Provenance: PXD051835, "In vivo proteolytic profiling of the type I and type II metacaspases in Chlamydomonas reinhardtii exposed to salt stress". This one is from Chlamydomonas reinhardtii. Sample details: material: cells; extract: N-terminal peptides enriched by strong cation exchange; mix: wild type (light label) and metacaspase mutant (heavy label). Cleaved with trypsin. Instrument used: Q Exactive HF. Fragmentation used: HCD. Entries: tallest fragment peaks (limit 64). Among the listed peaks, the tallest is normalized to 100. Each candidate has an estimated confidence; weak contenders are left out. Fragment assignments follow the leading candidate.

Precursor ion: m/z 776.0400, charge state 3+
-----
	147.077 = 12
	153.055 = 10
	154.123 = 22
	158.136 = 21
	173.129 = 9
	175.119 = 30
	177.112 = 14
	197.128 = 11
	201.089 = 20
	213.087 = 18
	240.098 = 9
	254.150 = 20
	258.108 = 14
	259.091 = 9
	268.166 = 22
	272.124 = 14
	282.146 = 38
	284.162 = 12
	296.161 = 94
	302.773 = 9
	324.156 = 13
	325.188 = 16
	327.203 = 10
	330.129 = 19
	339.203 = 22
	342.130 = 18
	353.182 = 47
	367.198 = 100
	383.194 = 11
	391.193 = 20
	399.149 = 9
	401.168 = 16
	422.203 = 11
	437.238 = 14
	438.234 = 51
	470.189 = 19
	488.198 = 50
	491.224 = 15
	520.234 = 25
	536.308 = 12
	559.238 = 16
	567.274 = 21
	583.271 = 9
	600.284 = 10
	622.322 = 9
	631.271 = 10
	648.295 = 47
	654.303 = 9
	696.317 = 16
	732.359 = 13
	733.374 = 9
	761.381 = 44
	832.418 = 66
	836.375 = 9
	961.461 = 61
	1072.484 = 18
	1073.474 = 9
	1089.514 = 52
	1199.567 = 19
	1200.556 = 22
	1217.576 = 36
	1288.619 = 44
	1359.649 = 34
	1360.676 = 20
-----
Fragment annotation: 367.198 (b4); 296.161 (b3); 832.418 (y7); 961.461 (y8); 1089.514 (y9); 438.234 (b5); 648.295 (y5); 1288.619 (y11); 761.381 (y6); 1217.576 (y10); 1359.649 (y12); 175.119 (y1); 520.234 (y4); 339.203 (a4); 1200.556 (y10-NH3); 268.166 (a3); 567.274 (b6); 201.089 (internal AE); 391.193 (y3); 330.129 (internal AEE); 1199.567 (y10-H2O); 1072.484 (y9-NH3); 696.317 (b7); 401.168 (internal AAEE); 258.108 (internal QE); 272.124 (internal AAE); 631.271 (y5-NH3); 327.203 (internal ALAA); 600.284 (y10-H2O++); 836.375 (b9-H2O); 259.091 (internal EE); 240.098 (internal QE-H2O)
Suggested sequence: (pyro)-QALAAEEASLAAQQEALQESER
Probability: 99%
Formula: C96H156N28O39; Intensity explained: 65%; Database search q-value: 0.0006; Taxon: Chlamydomonas reinhardtii; Measured neutral mass: 2325.098 Da; Residues whose order the peaks leave open: Q1-L3, A8-L10, S20-E21